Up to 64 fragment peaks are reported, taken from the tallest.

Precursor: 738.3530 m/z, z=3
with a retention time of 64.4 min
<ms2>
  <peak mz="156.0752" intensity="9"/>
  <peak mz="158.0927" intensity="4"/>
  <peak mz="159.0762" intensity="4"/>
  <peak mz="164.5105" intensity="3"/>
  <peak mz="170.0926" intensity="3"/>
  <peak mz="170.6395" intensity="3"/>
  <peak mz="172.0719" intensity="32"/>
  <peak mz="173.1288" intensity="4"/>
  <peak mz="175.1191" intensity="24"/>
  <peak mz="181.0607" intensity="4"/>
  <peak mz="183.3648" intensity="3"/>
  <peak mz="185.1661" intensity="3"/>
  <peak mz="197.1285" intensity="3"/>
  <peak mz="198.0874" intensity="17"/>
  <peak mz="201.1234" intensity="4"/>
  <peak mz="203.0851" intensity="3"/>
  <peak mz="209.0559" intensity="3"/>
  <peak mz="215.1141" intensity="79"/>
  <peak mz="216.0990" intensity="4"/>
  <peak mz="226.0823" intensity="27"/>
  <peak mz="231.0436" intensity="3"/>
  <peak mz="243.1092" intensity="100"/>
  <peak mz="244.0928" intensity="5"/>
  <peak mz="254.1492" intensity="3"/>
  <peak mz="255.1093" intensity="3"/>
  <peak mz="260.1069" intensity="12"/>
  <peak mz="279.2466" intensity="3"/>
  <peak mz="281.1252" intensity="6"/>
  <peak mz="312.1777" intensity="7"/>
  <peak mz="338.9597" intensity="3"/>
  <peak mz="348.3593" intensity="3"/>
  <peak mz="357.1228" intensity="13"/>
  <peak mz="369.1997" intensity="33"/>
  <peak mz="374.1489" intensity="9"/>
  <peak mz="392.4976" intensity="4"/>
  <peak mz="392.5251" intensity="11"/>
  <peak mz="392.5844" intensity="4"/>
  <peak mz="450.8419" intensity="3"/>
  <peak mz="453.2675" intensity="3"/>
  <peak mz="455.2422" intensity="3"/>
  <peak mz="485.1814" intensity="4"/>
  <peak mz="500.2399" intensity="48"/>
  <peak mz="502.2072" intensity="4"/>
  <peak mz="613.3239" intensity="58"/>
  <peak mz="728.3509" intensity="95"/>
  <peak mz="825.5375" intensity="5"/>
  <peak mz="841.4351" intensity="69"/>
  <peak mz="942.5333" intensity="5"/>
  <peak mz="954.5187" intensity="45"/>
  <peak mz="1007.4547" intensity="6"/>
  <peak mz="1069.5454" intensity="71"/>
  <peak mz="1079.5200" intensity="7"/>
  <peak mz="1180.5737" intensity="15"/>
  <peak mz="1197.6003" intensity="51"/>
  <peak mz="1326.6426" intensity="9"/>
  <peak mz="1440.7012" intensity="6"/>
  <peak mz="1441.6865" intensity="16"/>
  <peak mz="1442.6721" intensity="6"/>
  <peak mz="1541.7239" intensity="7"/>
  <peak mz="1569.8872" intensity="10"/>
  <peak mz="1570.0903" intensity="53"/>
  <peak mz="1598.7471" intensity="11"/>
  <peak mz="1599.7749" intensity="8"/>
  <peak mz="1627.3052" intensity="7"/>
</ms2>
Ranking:
#1 (+57.02)-NAMAGLGTNEQDLIDIMGHR (medium)
Measured neutral mass: 2212.037 Da
What each peak is: 243.1092 is b2 | 728.3509 is y6 | 215.1141 is a2 | 1069.5454 is y9 | 841.4351 is y7 | 613.3239 is y5 | 1197.6003 is y10 | 500.2399 is y4 | 954.5187 is y8 | 369.1997 is y3 | 172.0719 is b1 | 226.0823 is b2-NH3 | 175.1191 is y1 | 198.0874 is TN-H2O internal | 1180.5737 is y10-NH3 | 357.1228 is b3-NH3 | 260.1069 is MAG internal | 1598.7471 is y14 | 374.1489 is b3 | 1326.6426 is y11 | 312.1777 is y2 | 1541.7239 is y13 | 1440.7012 is y12 | 244.0928 is NE internal | 158.0927 is y1-NH3 | 502.2072 is b5 | 159.0762 is GT internal | 485.1814 is b5-NH3 | 216.0990 is TN internal | 203.0851 is AM internal

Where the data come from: The sample comes from Schistosoma mansoni. Conditions of this sample: material: esophageal fragment; time: adult, 45 days after mouse infection. The digest was prepared with trypsin.